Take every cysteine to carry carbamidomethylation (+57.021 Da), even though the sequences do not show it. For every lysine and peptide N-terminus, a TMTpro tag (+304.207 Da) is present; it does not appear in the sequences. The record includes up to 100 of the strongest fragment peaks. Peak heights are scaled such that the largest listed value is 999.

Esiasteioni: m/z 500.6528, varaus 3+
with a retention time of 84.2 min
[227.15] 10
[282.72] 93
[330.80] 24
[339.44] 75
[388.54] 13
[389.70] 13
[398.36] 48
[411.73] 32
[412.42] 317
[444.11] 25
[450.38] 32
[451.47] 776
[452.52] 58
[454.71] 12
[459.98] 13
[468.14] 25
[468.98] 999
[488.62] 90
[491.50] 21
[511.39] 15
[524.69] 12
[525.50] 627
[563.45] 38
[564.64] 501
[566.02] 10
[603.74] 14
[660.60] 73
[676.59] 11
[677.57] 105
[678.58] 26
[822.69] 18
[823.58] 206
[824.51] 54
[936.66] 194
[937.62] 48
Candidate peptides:
1. FINSGILK, medium
2. RAQYLIK, very low
Different peptides fit this precursor.
Assignments, taking the likeliest candidate:
- 282.72: y2(2+)
- 339.44: y3(2+)
- 412.42: b5(2+)
- 451.47: y1
- 564.64: y2
- 660.60: y3-17
- 677.57: y3
- 678.58: y3 13C
- 823.58: b5
- 824.51: b5 13C
- 936.66: b6
- 937.62: b6 13C

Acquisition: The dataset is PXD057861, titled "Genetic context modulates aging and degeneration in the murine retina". Sample: Mus musculus. Digestion of the proteins employed trypsin. Spectra were recorded on Orbitrap Eclipse using CID fragmentation. MS2 resolution: low (0.5 m/z tolerance).